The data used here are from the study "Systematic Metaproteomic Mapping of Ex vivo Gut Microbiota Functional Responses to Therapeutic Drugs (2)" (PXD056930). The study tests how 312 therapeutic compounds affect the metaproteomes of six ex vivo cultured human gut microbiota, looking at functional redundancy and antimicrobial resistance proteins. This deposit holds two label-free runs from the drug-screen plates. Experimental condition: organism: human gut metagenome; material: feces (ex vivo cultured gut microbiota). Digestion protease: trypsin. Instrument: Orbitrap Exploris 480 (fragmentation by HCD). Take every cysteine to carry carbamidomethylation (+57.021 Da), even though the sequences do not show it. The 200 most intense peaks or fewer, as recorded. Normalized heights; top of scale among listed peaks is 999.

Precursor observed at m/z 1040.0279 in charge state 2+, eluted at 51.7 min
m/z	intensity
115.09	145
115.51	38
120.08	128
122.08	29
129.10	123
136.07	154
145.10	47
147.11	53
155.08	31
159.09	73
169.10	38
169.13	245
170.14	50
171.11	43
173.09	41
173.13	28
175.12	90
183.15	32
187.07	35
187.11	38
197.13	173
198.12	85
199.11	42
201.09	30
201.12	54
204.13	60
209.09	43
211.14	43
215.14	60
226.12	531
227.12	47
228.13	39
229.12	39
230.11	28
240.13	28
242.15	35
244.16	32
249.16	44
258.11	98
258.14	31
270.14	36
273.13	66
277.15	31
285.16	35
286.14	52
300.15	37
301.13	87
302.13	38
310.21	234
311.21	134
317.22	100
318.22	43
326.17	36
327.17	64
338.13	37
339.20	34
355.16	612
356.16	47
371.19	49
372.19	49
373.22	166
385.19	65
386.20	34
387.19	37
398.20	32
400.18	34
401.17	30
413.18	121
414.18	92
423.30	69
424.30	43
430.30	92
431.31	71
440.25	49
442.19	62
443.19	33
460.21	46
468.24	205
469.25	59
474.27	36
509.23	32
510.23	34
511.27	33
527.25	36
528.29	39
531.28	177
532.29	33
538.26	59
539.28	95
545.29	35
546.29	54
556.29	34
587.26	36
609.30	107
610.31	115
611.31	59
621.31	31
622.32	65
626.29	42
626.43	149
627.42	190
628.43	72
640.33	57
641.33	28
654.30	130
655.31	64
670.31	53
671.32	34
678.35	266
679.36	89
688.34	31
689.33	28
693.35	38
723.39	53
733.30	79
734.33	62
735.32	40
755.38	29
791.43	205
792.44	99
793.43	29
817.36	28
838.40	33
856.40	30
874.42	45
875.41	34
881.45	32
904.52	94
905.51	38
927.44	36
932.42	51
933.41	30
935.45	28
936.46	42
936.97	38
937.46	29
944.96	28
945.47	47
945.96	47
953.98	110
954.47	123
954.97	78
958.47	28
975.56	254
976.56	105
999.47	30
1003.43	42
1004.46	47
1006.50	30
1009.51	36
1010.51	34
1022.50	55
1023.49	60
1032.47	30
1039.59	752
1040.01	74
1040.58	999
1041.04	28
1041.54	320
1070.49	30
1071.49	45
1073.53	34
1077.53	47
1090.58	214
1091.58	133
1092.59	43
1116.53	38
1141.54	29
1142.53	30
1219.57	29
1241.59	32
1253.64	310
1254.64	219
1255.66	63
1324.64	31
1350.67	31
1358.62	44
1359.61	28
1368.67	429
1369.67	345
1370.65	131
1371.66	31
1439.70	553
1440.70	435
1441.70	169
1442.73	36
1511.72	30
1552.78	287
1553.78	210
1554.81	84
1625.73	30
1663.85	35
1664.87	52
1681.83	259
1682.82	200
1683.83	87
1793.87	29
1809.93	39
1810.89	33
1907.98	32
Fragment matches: 120.08 (imm. F), 136.07 (imm. Y), 145.10 (a2), 155.08 (b2-H2O), 173.09 (b2), 175.12 (y1), 242.15 (a3), 270.14 (b3), 300.15 (internal-LAD), 327.17 (internal-TPQ), 355.16 (internal-PQE), 356.16 (internal-PQE M+1), 371.19 (internal-QEL), 373.22 (y3), 398.20 (b4), 468.24 (internal-PQEL), 469.25 (internal-PQEL M+1), 474.27 (y4), 509.23 (b5-H2O), 531.28 (y5), 539.28 (internal-PQELA), 622.32 (b6-H2O), 640.33 (b6), 641.33 (b6 M+1), 654.30 (internal-PQELAD), 678.35 (y6), 679.36 (y6 M+1), 693.35 (b7-H2O), 791.43 (y7), 792.44 (y7 M+1), 904.52 (y8), 944.96 (y17-H2O^2), 945.47 (y17-H2O^2 M+1), 953.98 (y17^2), 975.56 (y9), 976.56 (y9 M+1), 1040.01 (p^2), 1090.58 (y10), 1091.58 (y10 M+1), 1092.59 (y10 M+2), 1253.64 (y11), 1254.64 (y11 M+1), 1368.67 (y12), 1369.67 (y12 M+1), 1439.70 (y13), 1440.70 (y13 M+1), 1441.70 (y13 M+2), 1552.78 (y14), 1553.78 (y14 M+1), 1681.83 (y15), 1682.82 (y15 M+1), 1683.83 (y15 M+2)
Candidate peptides:
* ATPQELADYDAIIFGTPTR [0.99]
Formula: C93H143N23O31 | Calculated mass: 2078.0320 Da | Error: +4.4 ppm | Intensity explained: 43% | Bonds covered: 16 of 18 | Peptide ends: one end was not made by the enzyme